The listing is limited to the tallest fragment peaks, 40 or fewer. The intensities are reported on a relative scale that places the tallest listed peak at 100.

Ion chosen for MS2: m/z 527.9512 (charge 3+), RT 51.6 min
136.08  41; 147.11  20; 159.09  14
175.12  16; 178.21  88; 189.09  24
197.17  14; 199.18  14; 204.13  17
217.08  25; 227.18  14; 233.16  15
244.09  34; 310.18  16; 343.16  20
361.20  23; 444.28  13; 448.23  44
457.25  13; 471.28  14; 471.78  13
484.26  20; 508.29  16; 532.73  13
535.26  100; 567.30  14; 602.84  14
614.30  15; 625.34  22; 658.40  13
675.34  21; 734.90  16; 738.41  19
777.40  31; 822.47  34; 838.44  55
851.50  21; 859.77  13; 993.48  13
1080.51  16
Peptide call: KLLFSSEK(gg)SSWR - 99%
Modifications: a diglycine remnant of ubiquitin on K8
Formula: C71H112N20O21
Explained intensity: 30%
Bond coverage: 8 of 11
Order not fixed by the main ion series: K1-L3, S6-E7
Marked peaks: immonium W (159.09); y1 (175.12); y2 (361.20); y3 (448.23); y4 (535.26); y9²⁺ (614.30); b6-H2O (658.40); y5 (777.40); y7 (993.48); y8 (1080.51)

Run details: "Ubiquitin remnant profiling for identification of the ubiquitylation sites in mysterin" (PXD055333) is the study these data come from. The sample material stems from Homo sapiens. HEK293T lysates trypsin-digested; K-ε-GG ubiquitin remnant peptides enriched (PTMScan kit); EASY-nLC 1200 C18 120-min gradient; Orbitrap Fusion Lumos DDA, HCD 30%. The sample: strain: HEK293T; material: cells; genotype: mysterin RING finger and ATPase mutant (H4014N/K2426A/K2775A) overexpression; extract: K-ε-GG ubiquitin remnant peptide enrichment. enzyme=trypsin. Recorded with HCD fragmentation (instrument: Orbitrap Fusion Lumos).